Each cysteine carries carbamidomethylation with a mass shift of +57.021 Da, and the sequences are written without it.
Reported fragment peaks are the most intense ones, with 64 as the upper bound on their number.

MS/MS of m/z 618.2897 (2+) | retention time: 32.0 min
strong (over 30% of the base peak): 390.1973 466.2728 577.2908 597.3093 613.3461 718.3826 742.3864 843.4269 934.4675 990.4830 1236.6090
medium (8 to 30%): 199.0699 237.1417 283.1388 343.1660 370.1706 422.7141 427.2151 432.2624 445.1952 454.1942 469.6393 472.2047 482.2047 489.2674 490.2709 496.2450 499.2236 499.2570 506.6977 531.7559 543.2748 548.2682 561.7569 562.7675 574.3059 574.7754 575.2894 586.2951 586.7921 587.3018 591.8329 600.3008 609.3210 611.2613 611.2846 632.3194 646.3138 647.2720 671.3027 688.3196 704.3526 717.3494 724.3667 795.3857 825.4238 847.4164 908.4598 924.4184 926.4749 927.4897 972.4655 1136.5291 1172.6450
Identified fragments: 466.27 = y3; 574.78 = y9 2+; 613.35 = y4; 724.37 = y5-H2O; 742.39 = y5; 825.42 = y6-H2O; 843.43 = y6; 926.47 = y7-CH4SO; 972.47 = y7-H2O; 990.48 = y7
Ranked matches:
- SSAM[Oxidation]TEFYKR 99%
Monoisotopic mass: 1234.5652 Da
Precursor error: -0.3 ppm
Share of listed intensity explained: 27%
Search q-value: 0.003
From protein: Pyruvate dehydrogenase E1 component subunit alpha, mitochondrial (pda1, Q10489)
Location: 253-262
Organism: Schizosaccharomyces pombe
Order taken from the database: S2-A3, Y8-R10

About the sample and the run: The sample analysed here came from Schizosaccharomyces pombe 927. The study identifies translational activators (Cbp7, Cbp8) and partners controlling Cytb and Cox1 synthesis in fission yeast mitochondria. cMyc-tagged Cbp7, Mrh5 and Ppr4 were immunoprecipitated from mitochondrial extracts, with an untagged wild type as control, and co-purifying proteins were identified by LC-MS/MS. Sample conditions: material: mitochondria; extract: anti-cMyc immunoprecipitate. The protease here was trypsin. The peptides were measured on timsTOF Pro.